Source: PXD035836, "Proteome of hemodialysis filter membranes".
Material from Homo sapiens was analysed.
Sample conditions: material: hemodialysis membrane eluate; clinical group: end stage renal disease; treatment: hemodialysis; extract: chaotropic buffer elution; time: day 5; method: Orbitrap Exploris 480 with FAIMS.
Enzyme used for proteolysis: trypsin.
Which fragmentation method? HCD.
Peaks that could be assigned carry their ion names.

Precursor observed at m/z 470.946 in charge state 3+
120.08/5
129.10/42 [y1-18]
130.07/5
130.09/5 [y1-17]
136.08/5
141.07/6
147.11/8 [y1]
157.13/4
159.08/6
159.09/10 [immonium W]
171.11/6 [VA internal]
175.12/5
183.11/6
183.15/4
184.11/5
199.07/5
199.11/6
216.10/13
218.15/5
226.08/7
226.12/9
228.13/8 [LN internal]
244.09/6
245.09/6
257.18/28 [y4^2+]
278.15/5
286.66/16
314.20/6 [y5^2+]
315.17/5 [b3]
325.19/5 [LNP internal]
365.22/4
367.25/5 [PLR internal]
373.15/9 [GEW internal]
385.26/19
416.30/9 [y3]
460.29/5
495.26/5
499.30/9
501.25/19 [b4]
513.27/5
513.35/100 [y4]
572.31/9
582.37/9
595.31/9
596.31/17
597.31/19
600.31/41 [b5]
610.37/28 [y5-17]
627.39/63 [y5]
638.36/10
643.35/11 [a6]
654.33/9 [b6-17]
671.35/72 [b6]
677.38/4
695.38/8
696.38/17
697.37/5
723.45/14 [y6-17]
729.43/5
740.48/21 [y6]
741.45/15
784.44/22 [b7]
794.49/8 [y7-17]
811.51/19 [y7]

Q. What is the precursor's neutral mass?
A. 1409.816 Da = 3 × (m/z − 1.00728).

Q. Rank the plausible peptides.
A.
  KGEWVALNPLRK (99%)

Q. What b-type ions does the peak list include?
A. b3, b4, b5, b6 and b7.

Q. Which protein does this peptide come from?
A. Complement factor H (CFH, P08603), residues 68 to 79.